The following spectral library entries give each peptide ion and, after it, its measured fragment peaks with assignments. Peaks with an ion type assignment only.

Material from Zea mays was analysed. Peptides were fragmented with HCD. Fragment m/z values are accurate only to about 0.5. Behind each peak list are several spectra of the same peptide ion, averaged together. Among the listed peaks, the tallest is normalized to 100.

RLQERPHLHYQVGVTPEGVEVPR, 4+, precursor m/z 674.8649
136.03 8 Y immonium
255.22 6 y2-NH3
272.26 8 y2
371.31 11 y3
441.91 42 y8++
487.20 65 b11+++
492.53 10 y9++
500.38 17 y4
516.04 7 b8++
520.16 12 b12+++
539.24 56 b13+++
584.54 32 b9++
606.00 7 b15+++
656.45 48 y6
657.48 19 y6 isotope
666.19 38 b10++
670.60 7 prec-H2O++++
730.18 45 b11++
765.75 17 y14++
779.68 13 b12++
785.55 32 y7
786.56 11 y7 isotope
808.21 74 b13++
857.77 35 b14++
882.55 100 y8
883.54 40 y8 isotope
899.27 52 b15-H2O++
908.32 15 b15++
983.55 16 y9
984.59 8 y9 isotope
1139.61 6 y11
ID confidence: 99%

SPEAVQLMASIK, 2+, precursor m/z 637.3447
129.14 23 y1-H2O
147.15 23 y1
157.07 61 a2
185.10 100 b2
242.10 13 y2-H2O
260.11 13 y2
296.04 22 b3-H2O
314.08 53 b3
347.22 23 y3
367.06 16 b4-H2O
385.06 48 b4
418.21 31 y4
456.13 12 a5
484.23 20 b5
549.29 28 y5
593.92 40 y11++
628.40 17 prec-H2O++
662.36 25 y6
773.36 22 y7-NH3
790.38 46 y7
791.36 22 y7 isotope
889.47 47 y8
890.49 24 y8 isotope
960.52 44 y9
961.47 24 y9 isotope
1089.52 34 y10
1090.47 19 y10 isotope
ID confidence: 99%

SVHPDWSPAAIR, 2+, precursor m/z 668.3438
157.15 2 y1-H2O
175.16 10 y1
288.19 4 y2
306.19 34 b3-H2O
324.27 38 b3
342.29 3 y3-NH3
359.28 2 y3
403.24 3 b4-H2O
506.98 6 y9++
510.45 2 y5-NH3
527.40 9 y5
536.44 2 b5
566.46 27 y10-H2O++
575.54 20 y10++
614.45 9 y6
800.55 34 y7
801.55 10 y7 isotope
898.52 2 y8-NH3
915.53 12 y8
916.51 4 y8 isotope
977.56 4 b9
995.64 3 y9-NH3
1012.63 100 y9
1013.61 37 y9 isotope
1149.70 2 y10
ID confidence: 99%